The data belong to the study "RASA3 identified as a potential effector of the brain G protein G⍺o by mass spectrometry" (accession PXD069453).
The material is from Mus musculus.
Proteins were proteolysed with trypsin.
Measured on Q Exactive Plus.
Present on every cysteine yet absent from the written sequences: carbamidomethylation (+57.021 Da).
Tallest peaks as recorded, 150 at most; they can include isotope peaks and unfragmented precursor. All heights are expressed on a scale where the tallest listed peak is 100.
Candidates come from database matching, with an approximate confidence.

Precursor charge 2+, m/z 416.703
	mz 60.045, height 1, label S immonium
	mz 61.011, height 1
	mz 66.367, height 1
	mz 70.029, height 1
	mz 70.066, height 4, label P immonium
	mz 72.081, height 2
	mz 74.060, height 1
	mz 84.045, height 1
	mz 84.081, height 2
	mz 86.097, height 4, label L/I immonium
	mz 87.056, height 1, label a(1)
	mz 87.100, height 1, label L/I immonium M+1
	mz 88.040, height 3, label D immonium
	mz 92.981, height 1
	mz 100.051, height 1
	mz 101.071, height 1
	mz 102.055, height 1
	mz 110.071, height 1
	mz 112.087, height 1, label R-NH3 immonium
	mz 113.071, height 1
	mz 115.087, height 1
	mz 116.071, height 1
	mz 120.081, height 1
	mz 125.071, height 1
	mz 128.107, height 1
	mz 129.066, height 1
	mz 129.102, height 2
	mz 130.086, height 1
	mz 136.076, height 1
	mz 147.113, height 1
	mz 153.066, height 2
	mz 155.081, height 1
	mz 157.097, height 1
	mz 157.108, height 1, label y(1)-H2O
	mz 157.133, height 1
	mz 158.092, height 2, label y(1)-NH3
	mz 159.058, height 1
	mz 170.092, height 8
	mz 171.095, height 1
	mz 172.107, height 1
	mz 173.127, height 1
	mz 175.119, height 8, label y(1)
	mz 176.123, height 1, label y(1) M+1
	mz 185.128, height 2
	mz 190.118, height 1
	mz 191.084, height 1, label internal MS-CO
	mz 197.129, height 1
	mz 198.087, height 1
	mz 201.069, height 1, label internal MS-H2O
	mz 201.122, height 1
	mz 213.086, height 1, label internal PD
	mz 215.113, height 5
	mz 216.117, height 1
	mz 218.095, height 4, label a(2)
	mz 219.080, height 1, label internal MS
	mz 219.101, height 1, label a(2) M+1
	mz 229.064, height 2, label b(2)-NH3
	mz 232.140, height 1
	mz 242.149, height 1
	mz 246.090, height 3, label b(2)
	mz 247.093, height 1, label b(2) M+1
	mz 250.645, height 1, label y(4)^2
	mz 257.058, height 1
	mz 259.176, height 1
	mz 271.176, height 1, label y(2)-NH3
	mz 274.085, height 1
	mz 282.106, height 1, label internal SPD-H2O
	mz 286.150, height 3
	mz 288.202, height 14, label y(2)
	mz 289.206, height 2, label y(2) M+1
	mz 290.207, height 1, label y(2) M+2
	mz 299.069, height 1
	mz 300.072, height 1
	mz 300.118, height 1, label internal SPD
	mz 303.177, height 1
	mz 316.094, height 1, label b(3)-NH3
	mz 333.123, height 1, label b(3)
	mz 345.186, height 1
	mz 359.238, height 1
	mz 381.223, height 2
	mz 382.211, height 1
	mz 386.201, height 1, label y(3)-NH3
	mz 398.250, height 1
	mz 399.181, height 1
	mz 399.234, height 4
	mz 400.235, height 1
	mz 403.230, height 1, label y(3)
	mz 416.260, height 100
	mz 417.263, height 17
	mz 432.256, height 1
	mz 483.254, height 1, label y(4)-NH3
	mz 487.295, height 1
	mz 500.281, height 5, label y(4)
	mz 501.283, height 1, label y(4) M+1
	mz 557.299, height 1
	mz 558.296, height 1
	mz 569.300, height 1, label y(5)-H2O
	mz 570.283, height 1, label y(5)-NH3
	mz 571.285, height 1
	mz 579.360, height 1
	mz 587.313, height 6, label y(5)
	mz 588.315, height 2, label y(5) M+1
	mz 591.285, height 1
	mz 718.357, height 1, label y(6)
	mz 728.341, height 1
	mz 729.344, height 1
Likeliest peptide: NMSPDLR
Estimated probability: 99%
Matched intensity: 30%
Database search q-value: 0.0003
From protein: Gamma-adducin (Add3, Q9QYB5)
Neutral mass: 831.391 Da